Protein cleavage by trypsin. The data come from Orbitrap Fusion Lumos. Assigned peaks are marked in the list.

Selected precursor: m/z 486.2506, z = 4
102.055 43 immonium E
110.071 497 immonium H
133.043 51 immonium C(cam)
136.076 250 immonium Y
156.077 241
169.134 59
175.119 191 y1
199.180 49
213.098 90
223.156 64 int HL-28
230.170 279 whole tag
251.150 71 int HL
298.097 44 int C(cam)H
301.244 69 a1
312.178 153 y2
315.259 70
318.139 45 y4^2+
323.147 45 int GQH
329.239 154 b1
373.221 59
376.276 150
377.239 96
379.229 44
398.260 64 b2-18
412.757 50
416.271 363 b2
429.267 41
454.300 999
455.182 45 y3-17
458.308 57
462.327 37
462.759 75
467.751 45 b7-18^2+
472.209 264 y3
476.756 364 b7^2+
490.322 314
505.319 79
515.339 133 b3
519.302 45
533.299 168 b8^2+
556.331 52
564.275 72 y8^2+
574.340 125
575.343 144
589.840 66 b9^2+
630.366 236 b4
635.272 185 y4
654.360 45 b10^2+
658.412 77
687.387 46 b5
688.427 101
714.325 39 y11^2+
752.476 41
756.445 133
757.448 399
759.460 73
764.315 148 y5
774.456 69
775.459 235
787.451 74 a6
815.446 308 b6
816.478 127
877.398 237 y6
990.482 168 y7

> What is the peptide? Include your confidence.
(tmt)-VSVDGQHLLEYC(cam)HR - almost certain

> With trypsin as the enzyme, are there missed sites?
None were missed.

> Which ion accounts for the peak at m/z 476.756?
m/z 476.756, ion b7^2+, the first 7 residues (VSVDGQH), charge 2+.